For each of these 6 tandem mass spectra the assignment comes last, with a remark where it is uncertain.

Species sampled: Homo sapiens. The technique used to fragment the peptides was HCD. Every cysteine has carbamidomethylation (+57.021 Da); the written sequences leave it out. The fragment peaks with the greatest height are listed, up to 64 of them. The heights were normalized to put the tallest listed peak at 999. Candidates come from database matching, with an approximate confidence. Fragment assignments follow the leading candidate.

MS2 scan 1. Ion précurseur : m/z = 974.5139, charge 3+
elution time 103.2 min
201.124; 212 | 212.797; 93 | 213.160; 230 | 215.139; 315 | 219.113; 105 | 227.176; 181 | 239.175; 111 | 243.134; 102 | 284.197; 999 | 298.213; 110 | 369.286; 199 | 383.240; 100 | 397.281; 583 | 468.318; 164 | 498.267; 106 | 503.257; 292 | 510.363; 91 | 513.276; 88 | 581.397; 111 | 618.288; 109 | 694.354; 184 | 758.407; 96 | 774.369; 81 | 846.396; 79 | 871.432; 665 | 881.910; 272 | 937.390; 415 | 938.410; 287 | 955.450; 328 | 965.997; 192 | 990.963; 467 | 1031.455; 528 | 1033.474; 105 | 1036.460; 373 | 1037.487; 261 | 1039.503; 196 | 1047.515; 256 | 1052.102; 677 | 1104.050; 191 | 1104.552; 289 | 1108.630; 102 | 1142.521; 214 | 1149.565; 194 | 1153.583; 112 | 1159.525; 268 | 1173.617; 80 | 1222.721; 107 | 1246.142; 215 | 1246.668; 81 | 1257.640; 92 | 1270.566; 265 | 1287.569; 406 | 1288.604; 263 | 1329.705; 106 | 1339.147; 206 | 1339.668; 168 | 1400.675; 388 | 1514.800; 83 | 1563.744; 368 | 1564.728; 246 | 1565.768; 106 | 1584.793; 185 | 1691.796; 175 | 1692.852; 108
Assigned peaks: 383.24 [y3], 498.27 [y4], 774.37 [y6], 871.43 [y7], 1031.46 [y8], 1159.53 [y9], 1287.57 [y10], 1400.68 [y11], 1563.74 [y12], 1691.80 [y13], 846.40 [y13^2], 881.91 [y14^2], 955.45 [y15^2], 990.96 [y16^2], 1047.52 [y17^2], 1104.05 [y18^2], 1153.58 [y19^2], 503.26 [b4], 1270.57 [y10-NH3], 284.20 [ALV internal], 298.21 [LIA internal], 397.28 [ALVL internal], 1104.55 [y18^2 iso1]
Assignment: [Acetyl]-NFKALVLIAFAQYLQQCPFEDHVK
Estimated confidence: 70%
Runners-up: NFK[Acetyl]ALVLIAFAQYLQQCPFEDHVK - 20%
Too few site-determining ions to place the modification firmly.
Observed mass: 2920.520 Da

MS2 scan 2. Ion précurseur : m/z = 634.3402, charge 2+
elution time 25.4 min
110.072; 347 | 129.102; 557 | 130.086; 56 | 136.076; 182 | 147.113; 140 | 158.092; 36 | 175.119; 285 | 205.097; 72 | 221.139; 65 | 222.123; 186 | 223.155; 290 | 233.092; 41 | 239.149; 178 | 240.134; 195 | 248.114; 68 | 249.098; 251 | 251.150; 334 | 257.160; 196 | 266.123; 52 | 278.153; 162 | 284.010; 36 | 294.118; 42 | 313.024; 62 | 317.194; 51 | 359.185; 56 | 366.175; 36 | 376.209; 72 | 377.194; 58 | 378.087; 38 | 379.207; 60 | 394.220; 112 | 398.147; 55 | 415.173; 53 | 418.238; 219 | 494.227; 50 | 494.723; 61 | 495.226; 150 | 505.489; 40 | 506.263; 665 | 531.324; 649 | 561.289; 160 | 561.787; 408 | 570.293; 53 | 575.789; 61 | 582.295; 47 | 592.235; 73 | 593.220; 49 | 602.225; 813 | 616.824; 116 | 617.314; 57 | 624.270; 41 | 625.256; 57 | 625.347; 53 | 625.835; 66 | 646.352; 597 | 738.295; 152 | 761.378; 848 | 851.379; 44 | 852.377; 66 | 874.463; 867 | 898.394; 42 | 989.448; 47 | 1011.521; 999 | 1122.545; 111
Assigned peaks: 175.12 [y1], 317.19 [y3], 418.24 [y4], 531.32 [y5], 646.35 [y6], 761.38 [y7], 874.46 [y8], 1011.52 [y9], 506.26 [y9^2], 570.29 [y10^2], 257.16 [b2], 394.22 [b3], 158.09 [y1-NH3], 1122.55 [y10-NH3], 561.29 [y10-H2O^2], 239.15 [b2-H2O], 240.13 [b2-NH3], 376.21 [b3-H2O], 377.19 [b3-NH3], 223.16 [HL-CO internal], 251.15 [HL internal], 266.12 [QH internal], 366.18 [HLD internal], 379.21 [QHL internal], 110.07 [H immonium]
Assignment: KQHLDDITAAR
Estimated confidence: 99%
Observed mass: 1266.666 Da; Order not shown by the fragments: none

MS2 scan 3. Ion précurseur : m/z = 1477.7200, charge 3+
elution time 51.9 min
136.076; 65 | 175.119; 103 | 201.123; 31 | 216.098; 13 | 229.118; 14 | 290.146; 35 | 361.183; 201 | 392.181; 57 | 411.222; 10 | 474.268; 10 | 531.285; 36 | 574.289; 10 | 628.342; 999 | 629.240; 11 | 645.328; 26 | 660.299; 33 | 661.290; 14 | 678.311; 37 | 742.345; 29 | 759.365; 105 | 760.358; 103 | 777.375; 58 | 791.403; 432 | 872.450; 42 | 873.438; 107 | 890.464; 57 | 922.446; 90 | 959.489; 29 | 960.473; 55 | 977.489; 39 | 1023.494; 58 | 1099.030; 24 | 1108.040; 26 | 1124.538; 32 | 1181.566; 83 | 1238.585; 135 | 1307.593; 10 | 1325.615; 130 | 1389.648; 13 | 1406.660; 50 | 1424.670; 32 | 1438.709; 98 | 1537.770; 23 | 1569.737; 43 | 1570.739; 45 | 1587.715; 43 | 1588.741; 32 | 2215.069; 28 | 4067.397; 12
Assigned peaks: 175.12 [y1], 290.15 [y2], 361.18 [y3], 474.27 [y4], 531.29 [y5], 628.34 [y6], 791.40 [y7], 922.45 [y8], 1023.49 [y9], 201.12 [SI internal], 216.10 [NT internal], 229.12 [DI internal], 392.18 [DLY internal], 136.08 [Y immonium]
Assignment: [Acetyl]-IHETTFNSIMKCDVDIRKDLYANTVLSGGSTMYPGIADR
Estimated confidence: 90%
Observed mass: 4430.138 Da; Order not shown by the fragments: I1-S30

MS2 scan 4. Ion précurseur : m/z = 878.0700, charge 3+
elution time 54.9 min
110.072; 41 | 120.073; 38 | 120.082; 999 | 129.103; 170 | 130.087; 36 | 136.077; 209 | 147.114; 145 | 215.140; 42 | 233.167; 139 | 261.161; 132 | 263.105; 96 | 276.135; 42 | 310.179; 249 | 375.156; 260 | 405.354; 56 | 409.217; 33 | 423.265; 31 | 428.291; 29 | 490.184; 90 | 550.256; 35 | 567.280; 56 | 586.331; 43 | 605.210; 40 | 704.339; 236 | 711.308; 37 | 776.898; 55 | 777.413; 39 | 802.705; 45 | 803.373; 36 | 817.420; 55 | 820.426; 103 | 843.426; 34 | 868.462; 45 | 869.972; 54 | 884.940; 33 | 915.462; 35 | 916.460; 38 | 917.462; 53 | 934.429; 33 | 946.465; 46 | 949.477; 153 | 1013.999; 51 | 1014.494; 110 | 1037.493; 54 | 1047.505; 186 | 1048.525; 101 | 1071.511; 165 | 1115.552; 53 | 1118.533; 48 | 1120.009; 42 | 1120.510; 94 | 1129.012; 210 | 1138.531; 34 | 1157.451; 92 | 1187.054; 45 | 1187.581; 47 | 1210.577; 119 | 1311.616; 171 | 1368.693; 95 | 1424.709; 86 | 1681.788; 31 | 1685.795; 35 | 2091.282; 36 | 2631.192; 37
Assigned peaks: 147.11 [y1], 310.18 [y2], 567.28 [y4], 704.34 [y5], 817.42 [y6], 409.22 [y6^2], 946.47 [y7], 1047.51 [y8], 1210.58 [y9], 1311.62 [y10], 1424.71 [y11], 776.90 [y12^2], 820.43 [y13^2], 884.94 [y14^2], 949.48 [y15^2], 1014.00 [y16^2], 1071.51 [y17^2], 1129.01 [y18^2], 129.10 [y1-H2O], 130.09 [y1-NH3], 550.26 [y4-NH3], 1120.01 [y18-H2O^2], 1120.51 [y18-NH3^2], 215.14 [LT internal], 263.11 [FD internal], 110.07 [H immonium], 120.08 [F immonium], 136.08 [Y immonium], 1014.49 [y16^2 iso1]
Assignment: EVFDDEEESKLTYTEIHQEYK
Estimated confidence: 90%
Observed mass: 2631.188 Da; Order not shown by the fragments: E1-F3, Q18-E19

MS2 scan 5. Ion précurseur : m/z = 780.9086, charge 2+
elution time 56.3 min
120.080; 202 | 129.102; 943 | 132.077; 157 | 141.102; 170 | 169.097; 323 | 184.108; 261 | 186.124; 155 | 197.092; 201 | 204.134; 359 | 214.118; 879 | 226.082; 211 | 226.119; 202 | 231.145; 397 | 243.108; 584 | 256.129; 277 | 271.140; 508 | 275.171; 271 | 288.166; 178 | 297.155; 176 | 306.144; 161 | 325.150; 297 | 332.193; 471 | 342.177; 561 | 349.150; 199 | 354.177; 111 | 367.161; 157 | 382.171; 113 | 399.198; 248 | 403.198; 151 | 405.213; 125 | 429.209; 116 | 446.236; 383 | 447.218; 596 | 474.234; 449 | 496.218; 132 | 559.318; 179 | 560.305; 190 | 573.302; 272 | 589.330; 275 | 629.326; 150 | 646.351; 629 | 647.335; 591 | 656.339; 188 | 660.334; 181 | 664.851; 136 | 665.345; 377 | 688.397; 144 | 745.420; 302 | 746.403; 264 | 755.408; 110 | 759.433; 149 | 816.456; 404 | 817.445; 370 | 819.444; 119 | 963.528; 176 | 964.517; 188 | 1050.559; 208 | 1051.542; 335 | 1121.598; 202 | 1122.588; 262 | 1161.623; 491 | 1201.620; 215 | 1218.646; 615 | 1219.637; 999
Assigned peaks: 204.13 [y2], 275.17 [y3], 332.19 [y4], 446.24 [y5], 559.32 [y6], 646.35 [y7], 745.42 [y8], 816.46 [y9], 963.53 [y10], 1050.56 [y11], 1121.60 [y12], 1218.65 [y13], 214.12 [b2], 342.18 [b3], 429.21 [y5-NH3], 629.33 [y7-NH3], 1201.62 [y13-NH3], 664.85 [y14-H2O^2], 665.35 [y14-NH3^2], 197.09 [b2-NH3], 325.15 [b3-NH3], 186.12 [a2], 243.11 [NGA internal], 256.13 [PAS internal], 297.16 [QPA internal], 306.14 [ASF internal], 403.20 [PASF internal], 405.21 [SFAV internal], 474.23 [PASFA internal], 573.30 [PASFAV internal], 120.08 [F immonium]
Assignment: VNQPASFAVSLNGAKG at M+1
Estimated confidence: 80%
Runners-up: VNQPASFAVSLN[Deamidated]GAKG - 10%
Observed mass: 1559.803 Da (M+1 peak)

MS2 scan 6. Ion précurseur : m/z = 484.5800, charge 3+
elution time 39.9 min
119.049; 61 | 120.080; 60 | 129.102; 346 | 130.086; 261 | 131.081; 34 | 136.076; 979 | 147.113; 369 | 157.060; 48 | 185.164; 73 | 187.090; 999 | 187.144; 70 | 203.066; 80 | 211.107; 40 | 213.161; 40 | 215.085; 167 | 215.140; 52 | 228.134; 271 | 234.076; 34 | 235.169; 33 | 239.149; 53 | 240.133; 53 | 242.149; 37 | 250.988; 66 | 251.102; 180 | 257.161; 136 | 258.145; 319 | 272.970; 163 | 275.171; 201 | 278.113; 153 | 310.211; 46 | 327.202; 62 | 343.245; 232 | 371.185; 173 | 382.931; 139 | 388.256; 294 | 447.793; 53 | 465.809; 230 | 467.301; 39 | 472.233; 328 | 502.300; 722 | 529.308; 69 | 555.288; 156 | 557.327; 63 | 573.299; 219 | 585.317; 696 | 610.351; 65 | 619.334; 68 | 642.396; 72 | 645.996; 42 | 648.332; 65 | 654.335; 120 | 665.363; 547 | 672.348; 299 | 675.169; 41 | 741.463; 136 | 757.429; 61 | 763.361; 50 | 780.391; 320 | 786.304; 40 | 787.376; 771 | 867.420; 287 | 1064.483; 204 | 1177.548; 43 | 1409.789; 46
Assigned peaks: 147.11 [y1], 275.17 [y2], 388.26 [y3], 502.30 [y4], 665.36 [y5], 780.39 [y6], 867.42 [y7], 619.33 [y10^2], 1177.55 [b10], 129.10 [y1-H2O], 130.09 [y1-NH3], 257.16 [y2-H2O], 258.15 [y2-NH3], 648.33 [y5-NH3], 763.36 [y6-NH3], 136.08 [Y immonium]
Assignment: [Acetyl]-DGRTLSDYNIQK
Estimated confidence: 90%
Observed mass: 1450.718 Da; Order not shown by the fragments: D1-G2, R3-L5